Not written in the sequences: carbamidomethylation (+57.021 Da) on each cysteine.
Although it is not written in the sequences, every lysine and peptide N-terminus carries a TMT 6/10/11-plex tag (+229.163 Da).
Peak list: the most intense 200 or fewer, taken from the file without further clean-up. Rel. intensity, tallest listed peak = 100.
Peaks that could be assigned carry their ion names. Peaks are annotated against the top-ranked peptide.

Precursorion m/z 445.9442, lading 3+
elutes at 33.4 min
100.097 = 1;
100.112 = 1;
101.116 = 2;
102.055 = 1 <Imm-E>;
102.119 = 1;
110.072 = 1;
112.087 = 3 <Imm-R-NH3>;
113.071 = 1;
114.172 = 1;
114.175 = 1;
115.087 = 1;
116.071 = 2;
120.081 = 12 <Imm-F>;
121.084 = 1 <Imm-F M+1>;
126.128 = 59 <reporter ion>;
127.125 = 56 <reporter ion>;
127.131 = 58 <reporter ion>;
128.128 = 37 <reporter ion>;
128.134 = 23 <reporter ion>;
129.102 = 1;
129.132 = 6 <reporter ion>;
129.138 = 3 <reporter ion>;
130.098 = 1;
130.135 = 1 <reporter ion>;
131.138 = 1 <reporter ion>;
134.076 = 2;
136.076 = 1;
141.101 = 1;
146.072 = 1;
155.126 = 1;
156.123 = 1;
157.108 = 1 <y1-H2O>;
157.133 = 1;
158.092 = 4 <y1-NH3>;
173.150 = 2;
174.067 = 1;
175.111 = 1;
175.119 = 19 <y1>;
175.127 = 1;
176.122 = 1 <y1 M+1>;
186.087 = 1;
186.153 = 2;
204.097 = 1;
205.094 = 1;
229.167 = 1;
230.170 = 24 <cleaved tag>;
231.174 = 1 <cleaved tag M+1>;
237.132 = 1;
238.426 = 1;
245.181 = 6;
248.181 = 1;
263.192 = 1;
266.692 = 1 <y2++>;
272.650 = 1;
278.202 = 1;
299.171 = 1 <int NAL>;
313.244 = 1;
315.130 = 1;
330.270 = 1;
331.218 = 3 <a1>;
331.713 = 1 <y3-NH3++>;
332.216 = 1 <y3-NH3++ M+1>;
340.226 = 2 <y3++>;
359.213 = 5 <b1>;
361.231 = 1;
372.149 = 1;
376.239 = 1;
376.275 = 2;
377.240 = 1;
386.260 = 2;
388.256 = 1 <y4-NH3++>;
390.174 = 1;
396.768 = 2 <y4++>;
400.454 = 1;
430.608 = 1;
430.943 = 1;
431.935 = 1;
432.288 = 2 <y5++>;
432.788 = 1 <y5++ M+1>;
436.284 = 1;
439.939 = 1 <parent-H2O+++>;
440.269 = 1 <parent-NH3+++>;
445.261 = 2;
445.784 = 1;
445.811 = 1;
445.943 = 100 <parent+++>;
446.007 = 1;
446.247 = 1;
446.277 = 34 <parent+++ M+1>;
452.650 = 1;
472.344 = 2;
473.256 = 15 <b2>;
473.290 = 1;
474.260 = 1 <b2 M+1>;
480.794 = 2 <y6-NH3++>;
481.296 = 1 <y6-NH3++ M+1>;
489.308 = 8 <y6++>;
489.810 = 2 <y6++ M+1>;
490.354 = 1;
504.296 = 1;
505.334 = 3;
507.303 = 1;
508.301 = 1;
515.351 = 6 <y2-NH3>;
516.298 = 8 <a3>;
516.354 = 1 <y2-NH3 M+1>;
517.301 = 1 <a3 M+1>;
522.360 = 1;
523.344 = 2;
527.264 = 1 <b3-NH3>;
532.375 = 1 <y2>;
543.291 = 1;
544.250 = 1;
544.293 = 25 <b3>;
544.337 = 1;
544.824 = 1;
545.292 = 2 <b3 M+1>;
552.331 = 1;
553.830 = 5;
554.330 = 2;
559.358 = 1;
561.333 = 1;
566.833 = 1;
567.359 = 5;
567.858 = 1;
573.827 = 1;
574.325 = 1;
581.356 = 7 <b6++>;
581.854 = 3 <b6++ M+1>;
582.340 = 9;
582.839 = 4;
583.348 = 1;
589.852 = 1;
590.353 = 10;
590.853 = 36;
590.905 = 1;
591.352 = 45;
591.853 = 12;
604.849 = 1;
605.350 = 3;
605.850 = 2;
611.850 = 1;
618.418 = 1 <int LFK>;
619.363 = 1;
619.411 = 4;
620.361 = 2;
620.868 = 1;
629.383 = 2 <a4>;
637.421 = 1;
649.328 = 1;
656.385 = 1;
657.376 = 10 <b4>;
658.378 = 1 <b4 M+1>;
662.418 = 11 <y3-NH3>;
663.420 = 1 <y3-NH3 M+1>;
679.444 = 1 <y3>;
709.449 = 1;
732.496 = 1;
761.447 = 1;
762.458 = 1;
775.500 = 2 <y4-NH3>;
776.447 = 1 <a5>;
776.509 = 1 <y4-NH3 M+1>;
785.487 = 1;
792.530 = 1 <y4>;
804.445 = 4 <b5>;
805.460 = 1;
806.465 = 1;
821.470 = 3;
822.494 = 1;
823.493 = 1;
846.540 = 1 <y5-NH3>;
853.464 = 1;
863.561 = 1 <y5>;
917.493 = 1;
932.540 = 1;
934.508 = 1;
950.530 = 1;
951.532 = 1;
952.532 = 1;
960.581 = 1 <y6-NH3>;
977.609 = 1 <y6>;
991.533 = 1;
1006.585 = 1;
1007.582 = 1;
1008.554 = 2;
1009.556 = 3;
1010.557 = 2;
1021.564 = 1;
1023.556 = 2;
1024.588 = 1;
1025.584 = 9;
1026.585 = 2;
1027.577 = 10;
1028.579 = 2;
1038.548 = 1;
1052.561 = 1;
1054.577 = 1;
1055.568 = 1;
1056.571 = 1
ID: ENALFKR 0.99
Theoretical neutral mass: 1334.8076 Da | Explained intensity: 69% | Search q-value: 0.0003 | Protein match: N(alpha)-acetyltransferase 15, NatA auxiliary subunit (Naa15, D3ZD89) | Precursor neutral mass: 1334.811 Da

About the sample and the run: Material from Rattus norvegicus was analysed. Proteins were cut into peptides with trypsin. The fragmentation method was HCD, and the measurements were made on Q Exactive.